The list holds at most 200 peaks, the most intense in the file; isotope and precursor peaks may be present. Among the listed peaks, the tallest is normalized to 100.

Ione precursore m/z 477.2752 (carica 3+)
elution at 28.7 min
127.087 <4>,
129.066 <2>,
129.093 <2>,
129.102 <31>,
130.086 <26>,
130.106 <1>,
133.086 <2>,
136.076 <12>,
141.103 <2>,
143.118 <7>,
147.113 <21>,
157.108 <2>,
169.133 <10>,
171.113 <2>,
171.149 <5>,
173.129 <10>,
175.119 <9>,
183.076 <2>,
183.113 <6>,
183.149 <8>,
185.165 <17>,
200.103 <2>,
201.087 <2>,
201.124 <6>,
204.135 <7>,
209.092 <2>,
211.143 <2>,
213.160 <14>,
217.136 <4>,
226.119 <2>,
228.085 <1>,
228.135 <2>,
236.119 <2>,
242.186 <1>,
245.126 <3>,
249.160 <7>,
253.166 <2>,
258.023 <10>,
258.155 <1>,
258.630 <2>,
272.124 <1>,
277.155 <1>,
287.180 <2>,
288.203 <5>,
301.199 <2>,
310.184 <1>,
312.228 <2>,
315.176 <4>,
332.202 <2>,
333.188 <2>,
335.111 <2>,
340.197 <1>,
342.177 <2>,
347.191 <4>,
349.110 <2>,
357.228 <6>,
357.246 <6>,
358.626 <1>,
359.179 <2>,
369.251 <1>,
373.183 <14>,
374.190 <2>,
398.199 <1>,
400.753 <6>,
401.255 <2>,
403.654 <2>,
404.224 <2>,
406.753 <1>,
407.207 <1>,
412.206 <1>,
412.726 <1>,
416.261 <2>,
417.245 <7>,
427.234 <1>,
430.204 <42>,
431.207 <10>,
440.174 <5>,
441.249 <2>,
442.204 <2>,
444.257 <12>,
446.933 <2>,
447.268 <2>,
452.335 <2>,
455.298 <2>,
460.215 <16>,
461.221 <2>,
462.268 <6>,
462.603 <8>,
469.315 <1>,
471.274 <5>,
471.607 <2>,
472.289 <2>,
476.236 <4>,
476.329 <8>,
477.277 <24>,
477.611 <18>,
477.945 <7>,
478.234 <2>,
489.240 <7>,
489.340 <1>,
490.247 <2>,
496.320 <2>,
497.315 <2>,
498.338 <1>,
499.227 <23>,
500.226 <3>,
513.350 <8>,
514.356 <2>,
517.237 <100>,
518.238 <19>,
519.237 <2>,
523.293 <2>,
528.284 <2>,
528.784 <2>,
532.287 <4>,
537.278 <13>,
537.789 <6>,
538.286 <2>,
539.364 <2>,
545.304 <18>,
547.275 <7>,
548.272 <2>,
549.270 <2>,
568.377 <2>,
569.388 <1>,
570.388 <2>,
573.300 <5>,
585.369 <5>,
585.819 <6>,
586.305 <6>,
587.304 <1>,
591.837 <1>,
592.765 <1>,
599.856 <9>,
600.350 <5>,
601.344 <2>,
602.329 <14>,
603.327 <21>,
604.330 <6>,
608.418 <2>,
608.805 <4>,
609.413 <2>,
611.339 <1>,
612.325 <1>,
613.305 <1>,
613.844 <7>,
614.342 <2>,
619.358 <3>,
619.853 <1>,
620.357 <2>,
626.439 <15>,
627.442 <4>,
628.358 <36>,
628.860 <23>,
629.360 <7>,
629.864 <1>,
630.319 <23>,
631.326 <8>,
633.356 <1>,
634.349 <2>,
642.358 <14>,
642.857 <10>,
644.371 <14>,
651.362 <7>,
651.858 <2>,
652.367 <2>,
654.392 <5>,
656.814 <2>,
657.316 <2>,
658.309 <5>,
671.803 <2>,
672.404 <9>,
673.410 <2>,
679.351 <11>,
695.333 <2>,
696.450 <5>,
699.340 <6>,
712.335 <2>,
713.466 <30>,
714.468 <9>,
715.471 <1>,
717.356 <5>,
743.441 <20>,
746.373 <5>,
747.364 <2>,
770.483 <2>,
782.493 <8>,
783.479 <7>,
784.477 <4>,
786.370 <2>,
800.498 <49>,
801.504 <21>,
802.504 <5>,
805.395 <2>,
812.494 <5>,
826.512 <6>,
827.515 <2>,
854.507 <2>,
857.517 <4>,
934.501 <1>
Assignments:
  147.113 y1 +K
  357.246 y3 +PI
  513.350 y4 +R
  626.439 y5 +L
  713.466 y6 +S
  800.498 y7 +S
  400.753 y7++
  315.176 b2 +(+57.02)-RT
  430.204 b3 +D
  517.237 b4 +S
  630.319 b5 +L
  717.356 b6 +S
  359.179 b6++
  585.819 b10++
  642.358 b11++ +I
  129.102 y1-H2O
  130.086 y1-NH3
  242.186 y2-H2O
  496.320 y4-NH3
  609.413 y5-NH3
  782.493 y7-H2O
  783.479 y7-NH3
  499.227 b4-H2O
  699.340 b6-H2O
  786.370 b7-H2O
  528.284 b9-H2O++
  633.356 b11-H2O++
  287.180 a2
  489.240 a4
  602.329 a5
  471.274 p-H2O+++
  477.277 p+++
  173.129 internal SL-CO
  183.113 internal SL-H2O
  183.149 internal PI-CO
  201.124 internal SL
  211.143 internal PI
  444.257 internal SSLR
  130.106 y1-H2O M+1
  401.255 y7++ M+1
  431.207 b3 M+1
  471.607 p-H2O+++ M+1
  477.611 p+++ M+1
  477.945 p+++ M+2
  490.247 a4 M+1
  500.226 b4-H2O M+1
  514.356 y4 M+1
  518.238 b4 M+1
  528.784 b9-H2O++ M+1
  627.442 y5 M+1
  631.326 b5 M+1
  642.857 b11++ M+1
  714.468 y6 M+1
  715.471 y6 M+2
  784.477 y7-NH3 M+1
  801.504 y7 M+1
  802.504 y7 M+2
Interpretation: (+57.02)-RTDSLSSLRPIK
How sure: 70%
Other candidates: none
Neutral mass: 1428.804 Da

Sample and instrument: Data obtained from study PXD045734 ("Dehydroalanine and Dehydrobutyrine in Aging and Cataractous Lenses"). Organism of origin: Homo sapiens. Experimental condition: material: lens fiber cells; extract: urea-insoluble fraction. enzyme=trypsin. Spectra from Q Exactive, fragmentation method HCD.